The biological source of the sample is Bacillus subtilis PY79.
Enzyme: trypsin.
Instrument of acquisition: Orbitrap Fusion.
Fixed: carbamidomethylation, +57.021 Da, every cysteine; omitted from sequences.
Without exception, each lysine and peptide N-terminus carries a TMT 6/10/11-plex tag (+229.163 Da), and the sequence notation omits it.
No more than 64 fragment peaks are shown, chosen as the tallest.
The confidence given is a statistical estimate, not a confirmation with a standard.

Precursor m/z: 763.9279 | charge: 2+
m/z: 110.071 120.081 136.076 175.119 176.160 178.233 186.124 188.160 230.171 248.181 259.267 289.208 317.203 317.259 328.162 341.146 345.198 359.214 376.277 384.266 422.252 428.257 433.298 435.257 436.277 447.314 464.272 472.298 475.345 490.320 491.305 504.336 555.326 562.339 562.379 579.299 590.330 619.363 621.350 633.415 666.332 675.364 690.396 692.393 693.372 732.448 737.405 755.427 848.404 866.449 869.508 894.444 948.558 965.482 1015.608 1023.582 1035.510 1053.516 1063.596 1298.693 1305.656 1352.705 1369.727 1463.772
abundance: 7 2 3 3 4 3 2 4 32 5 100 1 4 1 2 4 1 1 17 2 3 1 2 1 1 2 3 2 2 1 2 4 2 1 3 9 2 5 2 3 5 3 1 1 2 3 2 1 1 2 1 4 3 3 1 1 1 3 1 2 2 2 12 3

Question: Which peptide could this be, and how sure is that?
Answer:
1) SFDSVEASVK: 0.99

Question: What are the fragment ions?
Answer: 230.171 = intact tag; 376.277 = y1; 579.299 = b3; 666.332 = b4; 894.444 = b6; 317.203 = b1; 965.482 = b7; 633.415 = y4; 948.558 = y7; 464.272 = b2; 562.379 = y3; 475.345 = y2; 120.081 = immonium F; 866.449 = a6; 289.208 = a1; 436.277 = a2; 1063.596 = y8

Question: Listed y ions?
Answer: y1, y2, y3, y4, y7 and y8.

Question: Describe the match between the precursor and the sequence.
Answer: Calc. m/z 763.9270, error +1.2 ppm.